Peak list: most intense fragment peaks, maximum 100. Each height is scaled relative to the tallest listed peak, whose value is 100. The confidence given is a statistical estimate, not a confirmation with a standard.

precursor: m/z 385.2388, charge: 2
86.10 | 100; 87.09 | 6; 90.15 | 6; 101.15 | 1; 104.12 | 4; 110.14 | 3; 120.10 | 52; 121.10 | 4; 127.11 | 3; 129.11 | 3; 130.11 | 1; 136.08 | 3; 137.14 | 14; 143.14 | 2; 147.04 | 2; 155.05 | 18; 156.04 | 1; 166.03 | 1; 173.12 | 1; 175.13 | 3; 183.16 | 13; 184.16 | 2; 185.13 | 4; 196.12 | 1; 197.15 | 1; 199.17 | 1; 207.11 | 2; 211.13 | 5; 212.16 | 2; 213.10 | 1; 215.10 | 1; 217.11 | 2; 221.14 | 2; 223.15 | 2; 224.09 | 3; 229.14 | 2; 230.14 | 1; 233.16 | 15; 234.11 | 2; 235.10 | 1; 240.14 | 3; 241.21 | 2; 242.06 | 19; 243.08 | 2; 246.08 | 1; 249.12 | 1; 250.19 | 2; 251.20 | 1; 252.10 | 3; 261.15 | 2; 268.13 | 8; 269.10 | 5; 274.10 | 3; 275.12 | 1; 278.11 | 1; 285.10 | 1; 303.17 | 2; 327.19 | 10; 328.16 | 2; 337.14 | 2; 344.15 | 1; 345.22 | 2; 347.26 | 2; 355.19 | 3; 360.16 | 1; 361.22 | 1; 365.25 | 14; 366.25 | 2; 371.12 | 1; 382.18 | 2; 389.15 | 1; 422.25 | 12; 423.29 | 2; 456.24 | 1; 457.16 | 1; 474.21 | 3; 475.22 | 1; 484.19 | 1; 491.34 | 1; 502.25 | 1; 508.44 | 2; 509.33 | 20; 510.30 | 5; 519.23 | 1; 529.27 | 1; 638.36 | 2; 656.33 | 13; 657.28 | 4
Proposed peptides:
  IFSGPLK[Label:13C(6)15N(2)] (prob. 0.99)
Calculated mass: 768.4625 Da; Error: +0.7 ppm; Intensity explained: 39%; Taxon: Homo sapiens; Observed mass: 768.463 Da; Stretches of unproven order: none
Fragment matches: y_1+ = 155.05; y_2+ = 268.13; y_3+ = 365.25; y_4+ = 422.25; y_5+ = 509.33; y_6+ = 656.33; b_2+ = 261.15; y_1-H2O+ = 137.14; y_6-H2O+ = 638.36; a_2+ = 233.16; a_5+ = 474.21; immonium F = 120.10; y_3+ M+1 = 366.25; y_4+ M+1 = 423.29; y_5+ M+1 = 510.30; y_6+ M+1 = 657.28

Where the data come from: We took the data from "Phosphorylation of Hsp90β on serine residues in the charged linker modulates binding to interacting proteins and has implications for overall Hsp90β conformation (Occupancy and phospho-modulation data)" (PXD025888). The sample was prepared from Homo sapiens. Data acquired on Orbitrap Fusion. Fragment m/z values are accurate only to about 0.5.